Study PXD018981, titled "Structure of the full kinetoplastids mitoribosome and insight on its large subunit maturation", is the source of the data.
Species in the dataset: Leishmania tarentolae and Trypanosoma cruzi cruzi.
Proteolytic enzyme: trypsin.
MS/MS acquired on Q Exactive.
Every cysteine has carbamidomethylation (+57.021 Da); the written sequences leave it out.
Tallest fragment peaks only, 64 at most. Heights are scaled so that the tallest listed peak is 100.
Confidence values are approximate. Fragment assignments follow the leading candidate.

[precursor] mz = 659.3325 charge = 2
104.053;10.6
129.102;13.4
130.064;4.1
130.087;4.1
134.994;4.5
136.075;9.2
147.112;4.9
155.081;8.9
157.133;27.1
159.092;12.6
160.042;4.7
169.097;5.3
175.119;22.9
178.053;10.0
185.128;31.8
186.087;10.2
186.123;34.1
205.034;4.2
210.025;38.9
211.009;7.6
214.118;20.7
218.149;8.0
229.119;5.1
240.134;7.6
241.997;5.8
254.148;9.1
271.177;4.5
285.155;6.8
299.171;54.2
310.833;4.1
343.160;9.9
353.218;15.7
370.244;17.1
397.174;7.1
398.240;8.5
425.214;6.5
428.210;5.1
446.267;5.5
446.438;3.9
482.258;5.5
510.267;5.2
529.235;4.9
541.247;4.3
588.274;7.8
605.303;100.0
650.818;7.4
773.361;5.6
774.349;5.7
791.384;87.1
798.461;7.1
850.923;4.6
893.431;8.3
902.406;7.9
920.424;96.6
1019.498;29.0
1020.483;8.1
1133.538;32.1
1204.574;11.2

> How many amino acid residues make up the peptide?
Residue count: 11.

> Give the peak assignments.
175.12 (y(1)+), 605.30 (y(5)+), 791.38 (y(6)+), 920.42 (y(7)+), 1019.50 (y(8)+), 1133.54 (y(9)+), 1204.57 (y(10)+), 185.13 (b(2)+), 299.17 (b(3)+), 398.24 (b(4)+), 588.27 (y(5)-NH3+), 157.13 (a(2)+), 271.18 (a(3)+), 370.24 (a(4)+), 650.82 (p-NH3++), 186.09 (int(AN)), 186.12 (int(NV-CO)), 214.12 (int(NV)), 229.12 (int(VE)), 285.16 (int(ANV)), 343.16 (int(NVE)), 159.09 (imm(W))

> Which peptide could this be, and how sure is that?
LANVEWPFGER [high]

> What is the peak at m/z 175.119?
m/z 175.119 is assigned as y(1)+, that is, the last residue (R), charge 1+.